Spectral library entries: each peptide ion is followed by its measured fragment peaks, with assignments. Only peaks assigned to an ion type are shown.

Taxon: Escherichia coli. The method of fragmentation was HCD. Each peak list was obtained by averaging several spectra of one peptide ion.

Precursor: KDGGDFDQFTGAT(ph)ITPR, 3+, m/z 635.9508
159.077 8 TG internal
175.119 21 y1
221.129 6 FT-CO internal
231.113 7 FT-H2O internal
244.093 10 DQ internal
244.130 7 b2
249.124 6 FT internal
255.145 11 y2-NH3
272.172 48 y2
285.174 16 y5-H3PO4^2
320.693 13 y6-H3PO4^2
345.104 6 DGGD internal
349.204 13 y7-H3PO4^2
368.151 7 b7^2
373.220 77 y3
399.728 10 y8-H3PO4^2
448.716 6 y8^2
473.200 24 b5
486.304 33 y4
569.341 55 y5-H3PO4
620.270 26 b6
640.378 26 y6-H3PO4
697.400 100 y7-H3PO4
717.286 8 b7-H2O
735.296 42 b7
795.377 27 y7
798.448 70 y8-H3PO4
845.343 9 b8-H2O
846.330 12 b8-NH3
863.354 61 b8
896.425 21 y8
945.516 17 y9-H3PO4
1010.423 19 b9
1322.565 7 b13-H3PO4
How sure: 99%